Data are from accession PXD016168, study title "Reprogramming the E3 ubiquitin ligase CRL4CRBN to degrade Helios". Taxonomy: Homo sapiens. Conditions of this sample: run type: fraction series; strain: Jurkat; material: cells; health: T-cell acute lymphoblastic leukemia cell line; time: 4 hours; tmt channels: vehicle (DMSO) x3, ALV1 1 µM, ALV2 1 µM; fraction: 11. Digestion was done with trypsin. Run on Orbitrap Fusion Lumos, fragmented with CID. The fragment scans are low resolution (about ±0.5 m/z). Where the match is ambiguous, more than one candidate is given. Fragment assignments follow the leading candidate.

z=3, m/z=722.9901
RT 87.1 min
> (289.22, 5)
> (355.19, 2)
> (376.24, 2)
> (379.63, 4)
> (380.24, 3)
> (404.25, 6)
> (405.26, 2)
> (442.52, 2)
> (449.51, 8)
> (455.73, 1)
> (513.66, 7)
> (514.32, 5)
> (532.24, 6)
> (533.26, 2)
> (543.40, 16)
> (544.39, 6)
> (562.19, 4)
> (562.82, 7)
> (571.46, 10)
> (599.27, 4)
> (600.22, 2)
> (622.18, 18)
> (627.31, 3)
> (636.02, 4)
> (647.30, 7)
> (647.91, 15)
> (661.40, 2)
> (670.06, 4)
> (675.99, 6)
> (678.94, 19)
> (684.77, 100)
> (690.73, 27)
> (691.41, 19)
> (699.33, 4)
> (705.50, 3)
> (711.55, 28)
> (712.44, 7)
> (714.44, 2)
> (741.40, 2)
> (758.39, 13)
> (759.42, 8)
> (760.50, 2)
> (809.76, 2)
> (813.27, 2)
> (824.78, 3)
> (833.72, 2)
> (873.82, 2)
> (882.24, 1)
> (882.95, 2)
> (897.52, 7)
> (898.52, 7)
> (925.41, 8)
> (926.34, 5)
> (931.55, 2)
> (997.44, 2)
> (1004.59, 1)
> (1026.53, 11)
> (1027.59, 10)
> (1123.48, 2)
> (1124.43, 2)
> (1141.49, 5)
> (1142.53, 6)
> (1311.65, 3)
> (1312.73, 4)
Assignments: 289.22 y2 | 404.25 y3 | 405.26 y3 isotope | 532.24 y4 | 533.26 y4 isotope | 543.40 b3 | 544.39 b3 isotope | 571.46 y9++ or b8++ | 622.18 b9++ | 636.02 y10++ | 690.73 parent-H3PO4+++ | 711.55 b5 | 712.44 b5 isotope | 758.39 y6 | 759.42 y6 isotope | 897.52 b6 | 925.41 y7 | 926.34 y7 isotope | 1026.53 y8 or b7 | 1124.43 y9-NH3 | 1141.49 y9 | 1311.65 b10-H3PO4
Proposed peptide: [TMT6plex]-ELAPAWEDTS[Phospho]PEQDNR
Match probability: 85%
Next best: anything else, probability 15%
Precursor error: +0.7 ppm; Share of listed intensity explained: 41%; Cleavages seen: 9 of 15; From protein: Microtubule-associated protein 1A (MAP1A, P78559); Residues: 1666-1681; Measured neutral mass: 2165.948 Da; Order not fixed by the main ion series: E1-A3, P4-A5, D8-T9, P11-E12, N15-R16